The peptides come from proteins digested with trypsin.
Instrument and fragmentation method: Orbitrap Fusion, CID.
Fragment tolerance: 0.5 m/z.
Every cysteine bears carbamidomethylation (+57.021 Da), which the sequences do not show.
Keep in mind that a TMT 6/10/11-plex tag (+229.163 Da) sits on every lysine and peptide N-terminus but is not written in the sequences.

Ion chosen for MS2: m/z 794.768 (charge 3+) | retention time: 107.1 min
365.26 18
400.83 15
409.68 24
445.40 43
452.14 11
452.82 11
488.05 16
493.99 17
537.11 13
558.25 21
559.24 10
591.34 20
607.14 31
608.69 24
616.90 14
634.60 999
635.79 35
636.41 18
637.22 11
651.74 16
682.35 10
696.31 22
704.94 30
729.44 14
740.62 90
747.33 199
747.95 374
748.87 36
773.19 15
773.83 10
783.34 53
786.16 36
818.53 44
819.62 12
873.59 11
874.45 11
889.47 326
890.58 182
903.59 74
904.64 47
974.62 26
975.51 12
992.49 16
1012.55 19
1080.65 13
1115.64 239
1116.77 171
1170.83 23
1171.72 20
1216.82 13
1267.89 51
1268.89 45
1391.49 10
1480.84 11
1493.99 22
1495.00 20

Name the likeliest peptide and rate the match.
ETVSTAAPEPPVAPAVVQAYR
Certainty: 99%
Competing matches: none

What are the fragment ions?
b7(2+): 445.40
b10(2+): 607.14
y12(2+): 634.60
b12(2+): 704.94
b13(2+): 740.62
b5 or y14(2+): 747.33
y15(2+): 783.34
b7: 889.47
b7 13C: 890.58
y8: 903.59
y8 13C: 904.64
y9: 974.62
y9 13C: 975.51
b9: 1115.64
b9 13C: 1116.77
y11: 1170.83
y11 13C: 1171.72
y12: 1267.89
y12 13C: 1268.89
y14: 1493.99
y14 13C: 1495.00

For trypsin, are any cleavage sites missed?
Count: 0.

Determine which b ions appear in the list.
b7, b9, b10, b12 and b13.

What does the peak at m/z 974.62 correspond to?
The identity of the m/z 974.62 peak is y9: the last 9 residues (APAVVQAYR), charge 1+.